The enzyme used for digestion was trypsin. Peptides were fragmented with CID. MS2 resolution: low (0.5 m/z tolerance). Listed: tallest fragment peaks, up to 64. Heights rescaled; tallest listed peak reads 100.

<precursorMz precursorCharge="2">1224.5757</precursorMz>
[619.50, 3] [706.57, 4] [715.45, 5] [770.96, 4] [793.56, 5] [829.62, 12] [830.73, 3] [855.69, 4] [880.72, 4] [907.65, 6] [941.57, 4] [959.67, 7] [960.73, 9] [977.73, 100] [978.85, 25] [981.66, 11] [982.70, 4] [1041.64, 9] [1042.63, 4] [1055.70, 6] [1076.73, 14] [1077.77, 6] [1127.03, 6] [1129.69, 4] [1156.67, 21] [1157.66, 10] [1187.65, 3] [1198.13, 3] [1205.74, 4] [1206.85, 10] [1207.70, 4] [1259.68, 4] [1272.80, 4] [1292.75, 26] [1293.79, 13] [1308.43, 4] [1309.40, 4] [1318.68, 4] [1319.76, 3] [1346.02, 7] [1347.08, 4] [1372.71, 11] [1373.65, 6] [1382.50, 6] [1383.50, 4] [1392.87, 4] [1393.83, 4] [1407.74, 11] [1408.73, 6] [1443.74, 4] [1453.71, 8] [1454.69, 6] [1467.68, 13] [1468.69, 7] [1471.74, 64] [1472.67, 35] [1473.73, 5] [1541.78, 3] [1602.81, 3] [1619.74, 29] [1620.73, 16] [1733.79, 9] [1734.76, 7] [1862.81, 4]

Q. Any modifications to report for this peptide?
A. Modifications to report: none.

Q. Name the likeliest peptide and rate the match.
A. GKLSAEENPDDSEVPSSSGINSTK
Assignment confidence: near certain, 99%

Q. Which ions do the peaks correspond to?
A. 619.50 = y6, 706.57 = y7, 793.56 = y8, 977.73 = y10, 1076.73 = y11, 1205.74 = y12, 1292.75 = y13, 1407.74 = y14, 1619.74 = y16, 1733.79 = y17, 715.45 = b7, 829.62 = b8, 1041.64 = b10, 1156.67 = b11, 1372.71 = b13, 1471.74 = b14, 959.67 = y10-H2O, 1187.65 = y12-H2O, 1602.81 = y16-NH3, 1453.71 = b14-H2O, 1443.74 = a14, 830.73 = b8 13C, 978.85 = y10 13C, 1042.63 = b10 13C, 1077.77 = y11 13C, 1157.66 = b11 13C, 1293.79 = y13 13C, 1373.65 = b13 13C, 1408.73 = y14 13C, 1472.67 = b14 13C, 1620.73 = y16 13C, 1734.76 = y17 13C

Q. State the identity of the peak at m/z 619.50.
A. The ion y6 accounts for m/z 619.50: the last 6 residues (GINSTK), charge 1+.

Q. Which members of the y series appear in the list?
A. y6, y7, y8, y10, y11, y12, y13, y14, y16 and y17.

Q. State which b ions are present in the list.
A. b7, b8, b10, b11, b13 and b14.

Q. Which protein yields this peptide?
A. General transcription factor 3C polypeptide 3 (GTF3C3, Q9Y5Q9), residues 40 to 63.